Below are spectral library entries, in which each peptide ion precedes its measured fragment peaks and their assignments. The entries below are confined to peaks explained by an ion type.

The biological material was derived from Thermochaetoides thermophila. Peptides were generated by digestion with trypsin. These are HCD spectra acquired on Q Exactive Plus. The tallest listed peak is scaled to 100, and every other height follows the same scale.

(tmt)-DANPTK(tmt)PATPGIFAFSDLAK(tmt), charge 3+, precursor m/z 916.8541
120.081 21 Imm-F
230.170 100 cleaved tag
268.165 30 int PGI
345.197 20 b1
376.274 92 y1
447.312 28 y2
530.275 23 b3
543.320 64 b6++
560.397 38 y3
627.367 30 b8++
675.423 18 y4
677.885 49 b9++
754.926 18 b11++
755.425 26 b11++ isotope
762.456 33 y5
811.469 40 b12++
885.007 27 b13++
909.524 27 y6
911.180 22 prec-NH3+++
920.519 30 b14++
980.561 24 y7
1085.635 23 b6
1095.074 28 b17++
1110.139 23 y17++
1127.626 37 y8
1394.791 35 y11
Match probability: 99%

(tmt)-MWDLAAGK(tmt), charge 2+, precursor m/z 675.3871
230.170 100 cleaved tag
333.215 19 a1
361.210 36 b1
376.275 59 y1
416.271 13 y2-NH3
433.296 22 y2
504.334 27 y3
547.289 13 b2
575.371 27 y4
662.316 74 b3
666.381 10 prec-H2O++
688.455 55 y5
775.398 22 b4
803.480 25 y6
846.436 27 b5
917.472 16 b6
974.496 7 b7
989.560 30 y7
Match probability: 99%